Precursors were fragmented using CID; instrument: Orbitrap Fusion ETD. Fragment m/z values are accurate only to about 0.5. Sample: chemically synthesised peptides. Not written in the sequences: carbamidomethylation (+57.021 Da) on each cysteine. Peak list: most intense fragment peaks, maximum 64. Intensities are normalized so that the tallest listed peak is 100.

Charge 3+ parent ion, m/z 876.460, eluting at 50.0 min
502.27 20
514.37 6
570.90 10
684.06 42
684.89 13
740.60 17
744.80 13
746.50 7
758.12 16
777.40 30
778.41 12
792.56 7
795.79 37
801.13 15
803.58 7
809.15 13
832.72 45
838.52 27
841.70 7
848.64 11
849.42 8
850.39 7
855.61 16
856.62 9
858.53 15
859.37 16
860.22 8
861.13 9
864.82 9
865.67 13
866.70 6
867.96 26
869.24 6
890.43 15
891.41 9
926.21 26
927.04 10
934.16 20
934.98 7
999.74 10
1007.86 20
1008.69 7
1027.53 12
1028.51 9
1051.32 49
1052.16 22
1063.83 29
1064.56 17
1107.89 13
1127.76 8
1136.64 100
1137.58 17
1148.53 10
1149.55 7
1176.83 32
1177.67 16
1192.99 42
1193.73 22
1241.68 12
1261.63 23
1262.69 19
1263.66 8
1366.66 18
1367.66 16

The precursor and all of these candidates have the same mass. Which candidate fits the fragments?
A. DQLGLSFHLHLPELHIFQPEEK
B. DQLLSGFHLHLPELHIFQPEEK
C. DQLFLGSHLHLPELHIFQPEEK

Pick A, DQLGLSFHLHLPELHIFQPEEK. The b and y ions that match come to 25 for A, 23 for B and 22 for C.

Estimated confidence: 99%
Fragment assignments: y4 (502.27), y8^2 (514.37), y9^2 (570.90), y11^2 (684.06), y12^2 (740.60), b13^2 (744.80), y6 (777.40), y6 M+1 (778.41), y20^3 (795.79), b14^2 (801.13), y13^2 (809.15), y14^2 (865.67), y7 (890.43), y7 M+1 (891.41), b16^2 (926.21), y15^2 (934.16), b17^2 (999.74), y16^2 (1007.86), y8 (1027.53), y8 M+1 (1028.51), y17^2 (1051.32), b18^2 (1063.83), y18^2 (1107.89), b10 (1148.53), b10 M+1 (1149.55), b20^2 (1176.83), y20^2 (1192.99), b11 (1261.63), b11 M+1 (1262.69), y11 (1366.66), y11 M+1 (1367.66)